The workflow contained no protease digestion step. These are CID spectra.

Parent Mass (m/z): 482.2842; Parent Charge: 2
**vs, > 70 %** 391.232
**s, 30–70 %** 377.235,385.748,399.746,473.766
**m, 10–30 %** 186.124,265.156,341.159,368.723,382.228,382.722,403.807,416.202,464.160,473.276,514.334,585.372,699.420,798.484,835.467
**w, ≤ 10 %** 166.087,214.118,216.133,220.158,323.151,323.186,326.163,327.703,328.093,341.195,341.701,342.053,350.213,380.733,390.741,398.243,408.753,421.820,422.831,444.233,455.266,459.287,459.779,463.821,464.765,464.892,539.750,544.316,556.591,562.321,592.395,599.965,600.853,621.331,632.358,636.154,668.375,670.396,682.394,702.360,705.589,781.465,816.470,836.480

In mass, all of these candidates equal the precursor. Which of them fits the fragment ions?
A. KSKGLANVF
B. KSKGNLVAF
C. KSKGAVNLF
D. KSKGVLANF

KSKGLANVF, labeled A. Matched ions (b and y): 10 for A, 5 for B, 5 for C and 5 for D.

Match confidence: high
Fragment ions: y1+ 166.087, int(KG) 186.124, int(NV) 214.118, b2+ 216.133, y2+ 265.156, b7-NH3++ 341.701, b7++ 350.213, b8-H2O++ 390.741, b8-NH3++ 391.232, int(LANV) 398.243, b8++ 399.746, parent-H2O++ 473.276, parent-NH3++ 473.766, b5+ 514.334, b6+ 585.372, b7-NH3+ 682.394, b7+ 699.420, b8-NH3+ 781.465, b8+ 798.484, y8+ 835.467